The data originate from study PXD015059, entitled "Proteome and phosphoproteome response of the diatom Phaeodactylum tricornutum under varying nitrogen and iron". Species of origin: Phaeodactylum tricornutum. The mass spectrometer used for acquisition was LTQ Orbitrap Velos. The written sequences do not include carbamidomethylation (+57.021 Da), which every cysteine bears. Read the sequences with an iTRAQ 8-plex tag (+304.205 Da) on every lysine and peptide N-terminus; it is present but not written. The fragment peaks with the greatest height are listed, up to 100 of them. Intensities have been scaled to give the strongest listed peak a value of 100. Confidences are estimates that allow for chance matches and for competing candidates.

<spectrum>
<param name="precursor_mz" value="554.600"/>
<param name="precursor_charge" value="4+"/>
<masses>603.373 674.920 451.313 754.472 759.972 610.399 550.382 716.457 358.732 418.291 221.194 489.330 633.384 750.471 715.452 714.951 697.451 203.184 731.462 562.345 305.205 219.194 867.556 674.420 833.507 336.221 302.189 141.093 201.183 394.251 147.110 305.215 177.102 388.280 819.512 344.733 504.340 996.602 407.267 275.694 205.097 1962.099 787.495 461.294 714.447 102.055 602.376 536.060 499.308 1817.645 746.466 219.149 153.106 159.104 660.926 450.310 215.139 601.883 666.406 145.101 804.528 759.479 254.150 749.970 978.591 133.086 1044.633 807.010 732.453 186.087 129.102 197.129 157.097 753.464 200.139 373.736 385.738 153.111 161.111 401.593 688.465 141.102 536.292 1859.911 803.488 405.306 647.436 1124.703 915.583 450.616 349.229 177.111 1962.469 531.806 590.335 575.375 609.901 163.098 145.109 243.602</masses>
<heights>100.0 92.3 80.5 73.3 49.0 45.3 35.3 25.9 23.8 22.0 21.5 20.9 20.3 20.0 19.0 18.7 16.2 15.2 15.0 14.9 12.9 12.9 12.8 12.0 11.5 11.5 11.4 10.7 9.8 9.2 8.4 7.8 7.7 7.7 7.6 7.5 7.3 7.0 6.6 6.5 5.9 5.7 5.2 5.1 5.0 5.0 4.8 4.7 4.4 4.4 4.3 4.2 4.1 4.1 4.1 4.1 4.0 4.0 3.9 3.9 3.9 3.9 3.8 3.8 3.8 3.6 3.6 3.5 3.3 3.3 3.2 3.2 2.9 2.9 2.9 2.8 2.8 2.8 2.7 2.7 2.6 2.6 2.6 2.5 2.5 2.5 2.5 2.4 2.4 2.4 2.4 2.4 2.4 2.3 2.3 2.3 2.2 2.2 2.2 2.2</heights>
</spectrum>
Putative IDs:
  LANIAKEIGFVK [0.99]
Elemental formula: C82[13C]21H175N24[15N]3O25
Theoretical neutral mass: 2214.3868 Da
Matched intensity: 70%
Residues the ladder does not order: none
Interpreted peaks: 603.373 (b_3); 674.920 (b_7++); 451.313 (y_1); 754.472 (y_4); 759.972 (b_9++); 610.399 (b_6++); 550.382 (y_2); 716.457 (b_4); 418.291 (b_1); 489.330 (b_2); 633.384 (int. AKE); 750.471 (y_8++); 715.452 (y_7++ 13C); 714.951 (y_7++); 697.451 (y_3); 731.462 (b_8++); 562.345 (int. KE); 867.556 (y_5); 833.507 (b_10++); 305.215 (cleaved tag); 177.102 (int. GF-CO); 504.340 (int. AK); 996.602 (y_6); 275.694 (y_2++); 205.097 (int. GF); 787.495 (b_5); 102.055 (E immonium); 602.376 (b_6-NH3++ 13C); 746.466 (int. IAKE); 601.883 (b_6-NH3++); 666.406 (b_7-NH3++); 978.591 (y_6-H2O); 807.010 (y_9++); 732.453 (int. KEIG); 186.087 (int. AN); 688.465 (a_4); 349.229 (y_3++); 575.375 (a_3)